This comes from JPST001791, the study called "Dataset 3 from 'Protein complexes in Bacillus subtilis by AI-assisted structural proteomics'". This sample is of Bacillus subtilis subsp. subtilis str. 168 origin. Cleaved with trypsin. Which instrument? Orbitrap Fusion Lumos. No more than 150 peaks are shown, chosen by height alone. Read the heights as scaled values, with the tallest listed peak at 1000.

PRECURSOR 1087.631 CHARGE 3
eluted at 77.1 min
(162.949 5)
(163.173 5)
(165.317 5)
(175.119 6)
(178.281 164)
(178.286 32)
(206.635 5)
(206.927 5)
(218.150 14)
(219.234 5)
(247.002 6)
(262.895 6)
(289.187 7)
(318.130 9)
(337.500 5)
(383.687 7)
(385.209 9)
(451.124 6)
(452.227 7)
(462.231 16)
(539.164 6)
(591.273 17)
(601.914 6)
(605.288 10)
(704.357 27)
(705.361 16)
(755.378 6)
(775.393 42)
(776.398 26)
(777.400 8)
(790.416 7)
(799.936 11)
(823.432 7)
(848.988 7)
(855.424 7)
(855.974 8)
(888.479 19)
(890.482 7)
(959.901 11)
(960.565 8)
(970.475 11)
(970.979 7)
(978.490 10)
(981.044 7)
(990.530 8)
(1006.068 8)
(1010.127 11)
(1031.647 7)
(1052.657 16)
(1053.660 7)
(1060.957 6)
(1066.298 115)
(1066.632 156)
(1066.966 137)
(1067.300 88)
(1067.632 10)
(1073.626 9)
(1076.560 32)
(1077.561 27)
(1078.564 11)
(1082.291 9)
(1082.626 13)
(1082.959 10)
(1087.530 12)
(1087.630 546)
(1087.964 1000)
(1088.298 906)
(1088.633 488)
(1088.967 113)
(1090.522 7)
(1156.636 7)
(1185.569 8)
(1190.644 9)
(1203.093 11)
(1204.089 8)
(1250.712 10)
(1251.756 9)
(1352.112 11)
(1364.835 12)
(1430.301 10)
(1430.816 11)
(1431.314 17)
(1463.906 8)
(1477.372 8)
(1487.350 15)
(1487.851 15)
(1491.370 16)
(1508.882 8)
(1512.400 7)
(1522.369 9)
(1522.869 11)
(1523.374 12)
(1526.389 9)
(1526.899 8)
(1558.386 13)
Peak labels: 218.15 (y2); 289.19 (y3); 1052.66 (y10); 1251.76 (y12); 1364.84 (y13); 1463.91 (y14); 385.21 (b4); 1250.71 (b12); 855.97 (b16(2+)); 1430.30 (b27(2+)); 1522.37 (b29(2+)); 890.48 (b17-H2O(2+)); 1066.30 (p-CH4SO(3+)); 1087.63 (p(3+)); 1053.66 (y10 13C); 1066.63 (p-CH4SO(3+) 13C); 1066.97 (p-CH4SO(3+) 13C2); 1067.30 (p-CH4SO(3+) 13C3); 1087.96 (p(3+) 13C); 1088.30 (p(3+) 13C2); 1088.63 (p(3+) 13C3); 1522.87 (b29(2+) 13C); 1523.37 (b29(2+) 13C2)
Suggested sequence: ALAELPSREGLLSM(+15.99)LLSVLQAPVRNLALAAK
Conf.: 0.90
Modified residues: oxidation on M14
Elemental formula: C145H254N40O42S
Calculated monoisotopic mass: 3259.8690 Da
Species: Bacillus subtilis
Residues whose order the peaks leave open: A1-E4, L5-L12, S13-L16, Q20-A21, P22-A27, A30-K31